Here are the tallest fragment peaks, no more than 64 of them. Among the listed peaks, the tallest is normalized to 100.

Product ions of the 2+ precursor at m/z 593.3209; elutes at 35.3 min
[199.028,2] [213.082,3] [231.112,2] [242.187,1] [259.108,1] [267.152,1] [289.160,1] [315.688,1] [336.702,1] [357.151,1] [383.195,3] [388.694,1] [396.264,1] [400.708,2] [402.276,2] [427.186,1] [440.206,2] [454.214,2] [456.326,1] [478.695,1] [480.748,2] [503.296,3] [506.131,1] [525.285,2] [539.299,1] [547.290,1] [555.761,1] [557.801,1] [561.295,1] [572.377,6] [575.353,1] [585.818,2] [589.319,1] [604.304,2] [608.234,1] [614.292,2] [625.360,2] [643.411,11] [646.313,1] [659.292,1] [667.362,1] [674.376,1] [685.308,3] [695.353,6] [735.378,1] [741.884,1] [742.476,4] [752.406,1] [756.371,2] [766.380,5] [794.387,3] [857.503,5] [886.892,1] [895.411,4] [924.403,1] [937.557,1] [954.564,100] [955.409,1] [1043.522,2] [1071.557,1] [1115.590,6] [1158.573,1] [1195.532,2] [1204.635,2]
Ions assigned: y4 at 402.276, y6 +GL at 572.377, y7 +A at 643.411, y8 +V at 742.476, y9 +D at 857.503, y10 +P at 954.564, y11++ +C(+57.02) at 557.801, y2-H2O at 242.187, int PDVA at 383.195
Proposed sequence: AC(+57.02)PDVAGLAALK 0.99
Modifications: carbamidomethylation on C2
Precursor error: +4.1 ppm
Bond coverage: 7 of 11
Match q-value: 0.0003
Observed mass: 1184.627 Da
Peptide ends: one end was not made by the enzyme
Order taken from the database: G7-L8, A9-K12

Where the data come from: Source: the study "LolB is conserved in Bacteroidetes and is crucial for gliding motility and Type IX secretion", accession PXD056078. Sample species: Flavobacterium johnsoniae. The protease here was trypsin. Measurements were performed with timsTOF Pro as the instrument.